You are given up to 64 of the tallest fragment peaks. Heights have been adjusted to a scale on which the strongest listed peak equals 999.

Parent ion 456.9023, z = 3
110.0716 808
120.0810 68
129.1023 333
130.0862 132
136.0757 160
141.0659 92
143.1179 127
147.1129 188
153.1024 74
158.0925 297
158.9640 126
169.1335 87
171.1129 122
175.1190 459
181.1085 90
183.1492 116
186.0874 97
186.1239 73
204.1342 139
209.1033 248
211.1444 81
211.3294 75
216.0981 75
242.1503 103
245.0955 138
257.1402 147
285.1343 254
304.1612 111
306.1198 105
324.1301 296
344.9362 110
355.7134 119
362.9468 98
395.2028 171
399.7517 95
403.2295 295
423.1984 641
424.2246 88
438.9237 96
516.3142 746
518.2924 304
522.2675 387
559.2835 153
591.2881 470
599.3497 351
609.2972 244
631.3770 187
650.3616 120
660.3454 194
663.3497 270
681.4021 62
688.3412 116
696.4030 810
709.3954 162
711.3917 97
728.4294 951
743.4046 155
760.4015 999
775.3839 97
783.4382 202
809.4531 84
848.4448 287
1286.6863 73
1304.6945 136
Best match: HADVVSPM[Oxidation]LVER
How sure: 0.99
Precursor error: -1.2 ppm; Intensity explained: 57%; Backbone bonds with an ion: 10 of 11; Protein: Phosphate/phosphite/phosphonate ABC transporter, periplasmic binding protein (NCAV_0018, A0A2K5ANJ4); Position in protein: 106-117
Peak assignments: 110.0716 = immonium H, 158.0925 = y1-17, 175.1190 = y1, 181.1085 = a2, 209.1033 = b2, 245.0955 = internal PM[Oxidation], 304.1612 = y2, 306.1198 = b3-18, 324.1301 = b3, 395.2028 = a4, 403.2295 = y3, 423.1984 = b4, 424.2246 = y7^2+, 516.3142 = y4, 522.2675 = b5, 591.2881 = b6-18, 599.3497 = y5-64, 609.2972 = b6, 663.3497 = y5, 688.3412 = b7-18, 696.4030 = y6-64, 760.4015 = y6, 783.4382 = y7-64

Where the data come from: Origin (species): Candidatus Nitrosocaldus cavascurensis. Sample details: material: cell membrane fraction; medium: freshwater medium with 1 mM ammonium chloride and 1 mM pyruvate; setting: bioreactor batch culture at 68 °C, pH 7.0; extract: n-dodecyl-beta-D-maltoside solubilized membrane proteins, blue-native PAGE gel bands. Proteolysis was carried out with trypsin. Spectrometer: Q Exactive HF. These are deconvoluted peaks, so an ion of higher charge, the precursor included, can appear at its 1+ m/z.